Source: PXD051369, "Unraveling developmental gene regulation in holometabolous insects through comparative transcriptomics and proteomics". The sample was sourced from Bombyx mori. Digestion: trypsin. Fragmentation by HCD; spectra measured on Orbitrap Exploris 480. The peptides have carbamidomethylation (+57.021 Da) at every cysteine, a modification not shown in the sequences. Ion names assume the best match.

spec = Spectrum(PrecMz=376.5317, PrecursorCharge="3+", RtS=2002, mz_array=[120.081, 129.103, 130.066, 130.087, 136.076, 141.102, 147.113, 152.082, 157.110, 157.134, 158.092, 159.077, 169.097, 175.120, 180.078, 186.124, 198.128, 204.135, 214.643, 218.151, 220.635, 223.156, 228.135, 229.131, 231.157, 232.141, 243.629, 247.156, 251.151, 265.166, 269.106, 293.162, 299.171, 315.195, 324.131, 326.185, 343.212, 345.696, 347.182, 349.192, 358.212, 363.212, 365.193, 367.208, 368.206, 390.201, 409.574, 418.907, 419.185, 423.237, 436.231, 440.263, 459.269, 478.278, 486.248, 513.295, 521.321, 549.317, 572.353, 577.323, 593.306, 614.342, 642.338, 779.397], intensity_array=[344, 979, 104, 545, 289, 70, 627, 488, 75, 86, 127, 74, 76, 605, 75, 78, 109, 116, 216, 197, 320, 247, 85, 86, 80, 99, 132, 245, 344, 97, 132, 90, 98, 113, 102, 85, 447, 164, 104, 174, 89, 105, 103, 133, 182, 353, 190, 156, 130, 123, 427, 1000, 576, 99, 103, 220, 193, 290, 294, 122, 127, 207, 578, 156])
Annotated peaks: {"y1 +K": 147.11, "y2 +A": 218.15, "y3 +M": 349.19, "y4 +H": 486.25, "y4^2": 243.63, "b4": 513.30, "b5 +E": 642.34, "b6 +H": 779.40, "b6^2": 390.20, "y1-18": 129.10, "y1-17": 130.09, "a2": 315.20, "a5": 614.34, "internal GEH": 324.13}
Match: RWLGEHMAK
Confidence: high
Modified residues: none; Monoisotopic mass: 1126.5706 Da; Error: +2.4 ppm; Matched intensity: 31%; Cleavages seen: 5 of 8; Source protein: ATP-citrate synthase (A0A8R2R5N8); Taxon: Bombyx mori; Residues the ladder does not order: R1-G4
Looks chimeric with: HLNALHPPAR/3 at m/z 375.88, with y1 175.12, b2 251.15, y3 343.21, b3 365.19, b4 436.23, y4 440.26, b5 549.32, y5 577.32